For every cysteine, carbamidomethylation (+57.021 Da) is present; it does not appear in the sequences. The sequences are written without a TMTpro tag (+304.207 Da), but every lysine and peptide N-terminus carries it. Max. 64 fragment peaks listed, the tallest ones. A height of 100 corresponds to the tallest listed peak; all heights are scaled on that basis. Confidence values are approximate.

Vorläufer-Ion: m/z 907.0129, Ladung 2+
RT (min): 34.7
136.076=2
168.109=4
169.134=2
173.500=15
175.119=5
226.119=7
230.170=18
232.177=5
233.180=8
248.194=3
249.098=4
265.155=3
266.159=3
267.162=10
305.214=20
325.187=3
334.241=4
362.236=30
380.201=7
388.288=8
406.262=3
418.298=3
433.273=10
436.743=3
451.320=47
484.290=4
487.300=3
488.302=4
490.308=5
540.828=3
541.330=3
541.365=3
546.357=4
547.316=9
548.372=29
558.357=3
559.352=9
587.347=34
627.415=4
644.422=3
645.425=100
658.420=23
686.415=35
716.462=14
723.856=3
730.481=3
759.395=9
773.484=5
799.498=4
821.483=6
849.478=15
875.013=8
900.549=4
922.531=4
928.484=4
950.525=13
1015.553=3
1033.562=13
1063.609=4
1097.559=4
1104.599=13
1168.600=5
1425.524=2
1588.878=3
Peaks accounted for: Imm-Y = 136.076; int PQ = 226.119; intact tag = 305.214; int PQV = 325.187; a1 = 334.241; b1 = 362.236; y1 = 451.320; y2 = 548.372; a3 = 559.352; b3 = 587.347; y3-H2O = 627.415; y3 = 645.425; a4 = 658.420; b4 = 686.415; y4 = 716.462; y5-CH4SO = 799.498; a5 = 821.483; b5 = 849.478; parent-CH4SO^2 = 875.013; y6-CH4SO = 900.549; a6 = 922.531; b6 = 950.525; b7-CH4SO = 1033.562; y7-CH4SO = 1063.609; b7 = 1097.559; b8-CH4SO = 1104.599; b8 = 1168.600
What it could be:
1. GPQVYTM(ox)APPK [confident]
PTMs: oxidation on M7
Calculated mass: 1812.0101 Da
Explained intensity: 70%
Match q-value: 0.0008

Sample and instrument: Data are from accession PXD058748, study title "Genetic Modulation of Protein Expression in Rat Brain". Material from Rattus norvegicus was analysed. Recorded for this sample: material: whole brain. The sample was digested using trypsin. Fragmentation was carried out by HCD, with Orbitrap Fusion as the instrument.